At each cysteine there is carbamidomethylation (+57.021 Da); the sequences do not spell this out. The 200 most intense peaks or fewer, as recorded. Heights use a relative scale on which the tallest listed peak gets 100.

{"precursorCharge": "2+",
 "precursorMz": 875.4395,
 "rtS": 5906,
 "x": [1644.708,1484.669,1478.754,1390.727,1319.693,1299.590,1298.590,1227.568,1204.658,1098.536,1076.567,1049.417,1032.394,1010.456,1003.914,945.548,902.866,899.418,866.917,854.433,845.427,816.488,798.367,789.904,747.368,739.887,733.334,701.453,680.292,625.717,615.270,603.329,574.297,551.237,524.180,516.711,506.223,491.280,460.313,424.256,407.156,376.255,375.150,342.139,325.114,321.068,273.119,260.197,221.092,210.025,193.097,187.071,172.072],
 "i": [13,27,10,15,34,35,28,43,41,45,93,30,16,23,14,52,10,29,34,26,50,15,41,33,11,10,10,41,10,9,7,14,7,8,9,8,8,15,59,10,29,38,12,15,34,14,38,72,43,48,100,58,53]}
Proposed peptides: {"(+43.01)-QTSADKMEDLQSLLK": 0.85}
Mods: carbamylation on the N-terminus; Elemental formula: C72H124N20O28S; Theoretical neutral mass: 1748.8615 Da; Error: +1.7 ppm; Share of listed intensity explained: 40%; Bond coverage: 10 of 14
Fragment assignments:
1076.57,y9
260.20,y2
460.31,y4
172.07,b1
701.45,y6
1204.66,y10
273.12,b2
1319.69,y11
866.92,prec-NH3 2+
789.90,y14 2+
1049.42,b9
1032.39,b9-NH3
816.49,y7
342.14,b3-H2O
1390.73,y12
375.15,internal TSAD
680.29,b12-H2O 2+

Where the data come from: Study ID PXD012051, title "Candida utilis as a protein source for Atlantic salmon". The material is from Salmo salar. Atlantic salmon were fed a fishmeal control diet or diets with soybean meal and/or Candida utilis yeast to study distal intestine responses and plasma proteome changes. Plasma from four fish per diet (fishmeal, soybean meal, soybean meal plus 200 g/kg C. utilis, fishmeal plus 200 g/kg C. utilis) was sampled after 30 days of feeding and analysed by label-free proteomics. Sample details: material: blood plasma. Digestion protease: trypsin. These spectra were measured on Q Exactive.